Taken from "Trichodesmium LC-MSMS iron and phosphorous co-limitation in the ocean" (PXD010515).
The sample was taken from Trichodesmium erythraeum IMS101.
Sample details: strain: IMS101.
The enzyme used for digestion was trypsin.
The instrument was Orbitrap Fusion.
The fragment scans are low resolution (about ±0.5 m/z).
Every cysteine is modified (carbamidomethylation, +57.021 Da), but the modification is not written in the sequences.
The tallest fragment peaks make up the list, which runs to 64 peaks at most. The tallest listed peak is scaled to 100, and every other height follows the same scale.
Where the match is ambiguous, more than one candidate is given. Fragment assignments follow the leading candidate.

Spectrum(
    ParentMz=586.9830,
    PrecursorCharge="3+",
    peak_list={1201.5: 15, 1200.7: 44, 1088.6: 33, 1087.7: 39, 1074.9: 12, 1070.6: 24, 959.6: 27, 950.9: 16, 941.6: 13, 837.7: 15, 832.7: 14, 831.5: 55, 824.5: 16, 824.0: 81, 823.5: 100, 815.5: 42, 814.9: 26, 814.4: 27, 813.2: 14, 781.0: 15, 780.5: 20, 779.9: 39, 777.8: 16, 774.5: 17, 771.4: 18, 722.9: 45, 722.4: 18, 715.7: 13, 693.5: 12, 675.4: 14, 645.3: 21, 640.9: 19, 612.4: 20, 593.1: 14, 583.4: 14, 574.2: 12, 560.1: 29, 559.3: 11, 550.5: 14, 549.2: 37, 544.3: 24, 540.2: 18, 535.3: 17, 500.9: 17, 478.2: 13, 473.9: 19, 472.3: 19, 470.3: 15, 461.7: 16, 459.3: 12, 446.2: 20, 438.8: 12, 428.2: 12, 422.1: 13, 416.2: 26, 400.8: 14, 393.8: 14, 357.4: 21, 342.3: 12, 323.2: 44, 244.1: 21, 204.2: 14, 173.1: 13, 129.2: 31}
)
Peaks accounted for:
ion	m/z
y5	645.3
y5^2	323.2
y6 +E	774.5
y7 +G	831.5
y8 +Q	959.6
y9 +Q	1087.7
y10 +L	1200.7
y12^2 +DK	722.4
y13^2 +D	779.9
y14^2 +S	823.5
b5	559.3
b7^2 +LQ	400.8
a2	173.1
y3 or y7^2	416.2
y4 or y9^2	544.3
y7 isotope	832.7
y9 isotope	1088.6
Matches:
- ISDDKLQQGETQLKR (prob. 99%)
Mods: none; Molecular formula: C73H127N23O27; Error: -0.0 ppm; Explained intensity: 37%; Cleavages seen: 9 of 14; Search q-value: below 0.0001; Species: Trichodesmium erythraeum; Order taken from the database: D4-K5, T11-R15